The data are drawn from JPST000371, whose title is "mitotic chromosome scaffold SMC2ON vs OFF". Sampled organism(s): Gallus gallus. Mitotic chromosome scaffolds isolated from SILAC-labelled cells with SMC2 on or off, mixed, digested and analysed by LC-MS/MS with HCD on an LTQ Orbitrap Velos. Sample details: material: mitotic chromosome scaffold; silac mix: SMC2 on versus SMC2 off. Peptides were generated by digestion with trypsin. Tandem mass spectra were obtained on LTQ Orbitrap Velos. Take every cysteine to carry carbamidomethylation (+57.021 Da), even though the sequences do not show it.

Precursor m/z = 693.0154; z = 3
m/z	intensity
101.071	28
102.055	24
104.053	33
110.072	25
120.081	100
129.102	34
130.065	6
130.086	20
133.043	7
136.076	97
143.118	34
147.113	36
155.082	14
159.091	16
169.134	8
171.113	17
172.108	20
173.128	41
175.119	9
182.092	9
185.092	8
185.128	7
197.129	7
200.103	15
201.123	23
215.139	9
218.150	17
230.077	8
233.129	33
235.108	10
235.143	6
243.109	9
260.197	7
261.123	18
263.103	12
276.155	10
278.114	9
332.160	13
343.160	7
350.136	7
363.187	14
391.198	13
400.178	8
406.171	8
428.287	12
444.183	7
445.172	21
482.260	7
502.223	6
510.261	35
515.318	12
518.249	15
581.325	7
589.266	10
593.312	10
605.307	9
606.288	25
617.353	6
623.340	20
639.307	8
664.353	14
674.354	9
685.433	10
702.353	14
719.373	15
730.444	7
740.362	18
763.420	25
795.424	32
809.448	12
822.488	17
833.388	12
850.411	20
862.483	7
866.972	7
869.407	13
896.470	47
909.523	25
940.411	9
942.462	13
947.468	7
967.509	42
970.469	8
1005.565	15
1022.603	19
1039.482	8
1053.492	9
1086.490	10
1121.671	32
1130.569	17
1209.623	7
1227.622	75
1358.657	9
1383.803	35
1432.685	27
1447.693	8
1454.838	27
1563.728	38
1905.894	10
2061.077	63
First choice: SLQNYIMPYATTAIFSEK (prob. 0.99)
Mods: none
Monoisotopic mass: 2076.0238 Da
Share of listed intensity explained: 52%
Bonds covered: 13 of 17
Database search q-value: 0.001
Protein match: UTP20 small subunit processome component (UTP20, A0A8V0YC22)
Location: 1616-1633
Protein's organism: Gallus gallus
Measured neutral mass: 2076.024 Da
Stretches of unproven order: S1-L2, Q3-Y5, T12-A13
Peaks accounted for: 147.113 (y1); 276.155 (y2); 363.187 (y3); 510.261 (y4); 623.340 (y5); 795.424 (y7); 896.470 (y8); 967.509 (y9); 1130.569 (y10); 1227.622 (y11); 1358.657 (y12); 201.123 (b2); 606.288 (b5); 719.373 (b6); 850.411 (b7); 947.468 (b8); 129.102 (y1-H2O); 130.086 (y1-NH3); 1209.623 (y11-H2O); 605.307 (y11-H2O^2+); 589.266 (b5-NH3); 833.388 (b7-NH3); 173.128 (a2); 185.128 (int. AI); 233.129 (int. PY-CO); 235.108 (int. YA); 243.109 (int. QN); 261.123 (int. PY); 278.114 (int. NY); 332.160 (int. PYA); 391.198 (int. NYI); 406.171 (int. QNY); 101.071 (Q immonium); 102.055 (E immonium); 104.053 (M immonium); 120.081 (F immonium); 136.076 (Y immonium)